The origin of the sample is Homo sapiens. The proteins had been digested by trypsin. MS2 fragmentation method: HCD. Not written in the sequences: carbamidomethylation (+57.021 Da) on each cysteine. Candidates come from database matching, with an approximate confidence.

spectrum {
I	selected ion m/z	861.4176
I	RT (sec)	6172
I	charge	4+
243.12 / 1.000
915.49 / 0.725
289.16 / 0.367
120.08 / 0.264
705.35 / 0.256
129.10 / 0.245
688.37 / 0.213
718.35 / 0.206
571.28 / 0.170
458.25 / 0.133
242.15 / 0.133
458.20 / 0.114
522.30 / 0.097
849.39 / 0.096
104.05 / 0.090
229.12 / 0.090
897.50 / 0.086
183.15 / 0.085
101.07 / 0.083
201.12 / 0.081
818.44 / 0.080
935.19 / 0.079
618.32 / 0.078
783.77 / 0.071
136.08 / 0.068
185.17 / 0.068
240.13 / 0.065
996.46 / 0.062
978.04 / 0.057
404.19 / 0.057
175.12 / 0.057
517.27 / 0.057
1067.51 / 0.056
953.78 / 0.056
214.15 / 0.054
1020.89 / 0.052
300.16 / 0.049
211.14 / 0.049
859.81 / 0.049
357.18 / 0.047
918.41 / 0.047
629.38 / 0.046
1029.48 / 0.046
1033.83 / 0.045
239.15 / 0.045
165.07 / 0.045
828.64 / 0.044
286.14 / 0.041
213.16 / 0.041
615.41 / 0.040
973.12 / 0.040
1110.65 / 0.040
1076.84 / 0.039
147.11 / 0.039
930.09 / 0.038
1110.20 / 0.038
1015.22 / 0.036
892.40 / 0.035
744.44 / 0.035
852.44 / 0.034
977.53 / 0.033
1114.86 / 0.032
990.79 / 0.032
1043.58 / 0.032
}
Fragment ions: 175.12 = y1, 289.16 = y2, 404.19 = y3, 517.27 = y4, 618.32 = y5, 705.35 = y6, 818.44 = y7, 915.49 = y8, 458.25 = y8++, 1043.58 = y9, 522.30 = y9++, 688.37 = y12++, 300.16 = VEA internal, 357.18 = DIQ internal, 101.07 = immonium Q, 104.05 = immonium M, 120.08 = immonium F
Sequences that fit:
- [Acetyl]-GEDLFMCMDIQLVEALCGFQKPISTLDNR, 90%
Modified residues: acetylation on the N-terminus
Molecular formula: C148H236N38O48S4
Mass error: +9.7 ppm
Cleavages seen: 10 of 28
Protein's organism: Homo sapiens
Precursor neutral mass: 3441.641 Da